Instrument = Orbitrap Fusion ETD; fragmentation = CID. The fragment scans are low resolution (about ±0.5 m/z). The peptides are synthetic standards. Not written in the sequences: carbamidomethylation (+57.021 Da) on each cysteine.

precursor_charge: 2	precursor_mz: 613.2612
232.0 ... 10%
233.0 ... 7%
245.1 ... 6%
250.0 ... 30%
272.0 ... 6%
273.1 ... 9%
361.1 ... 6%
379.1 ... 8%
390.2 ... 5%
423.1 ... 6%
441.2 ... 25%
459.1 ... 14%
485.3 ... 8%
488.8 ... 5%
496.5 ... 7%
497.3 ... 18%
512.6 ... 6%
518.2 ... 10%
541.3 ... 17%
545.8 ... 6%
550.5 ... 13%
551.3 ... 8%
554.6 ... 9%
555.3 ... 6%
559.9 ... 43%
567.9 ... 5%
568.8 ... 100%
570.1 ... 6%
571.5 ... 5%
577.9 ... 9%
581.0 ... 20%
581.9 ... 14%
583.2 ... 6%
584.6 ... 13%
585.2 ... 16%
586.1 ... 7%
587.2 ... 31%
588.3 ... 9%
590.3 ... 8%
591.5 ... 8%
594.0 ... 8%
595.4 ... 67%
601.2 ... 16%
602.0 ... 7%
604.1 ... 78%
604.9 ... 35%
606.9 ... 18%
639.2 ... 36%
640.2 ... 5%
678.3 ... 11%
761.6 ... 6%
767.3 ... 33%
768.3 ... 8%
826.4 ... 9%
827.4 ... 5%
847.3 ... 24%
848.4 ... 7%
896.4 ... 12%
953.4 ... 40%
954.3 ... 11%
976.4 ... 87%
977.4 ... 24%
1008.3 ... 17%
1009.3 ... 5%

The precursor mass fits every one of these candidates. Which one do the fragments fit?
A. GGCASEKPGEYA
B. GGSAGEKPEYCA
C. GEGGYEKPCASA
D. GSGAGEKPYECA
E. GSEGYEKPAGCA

Answer: D

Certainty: secure, 99%
Peak identities: {"232.0": "y2-H2O", "245.1": "a4", "250.0": "y2", "273.1": "b4", "361.1": "y3-H2O", "379.1": "y3", "441.2": "b6-H2O", "459.1": "b6", "512.6": "y9^2", "541.3": "y10^2", "568.8": "b11^2", "585.2": "y11^2", "587.2": "b7", "588.3": "b7 isotope", "604.1": "precursor-H2O^2", "639.2": "y5", "640.2": "y5 isotope", "767.3": "y6", "768.3": "y6 isotope", "847.3": "b9", "848.4": "b9 isotope", "896.4": "y7", "953.4": "y8", "954.3": "y8 isotope", "976.4": "b10", "977.4": "b10 isotope"}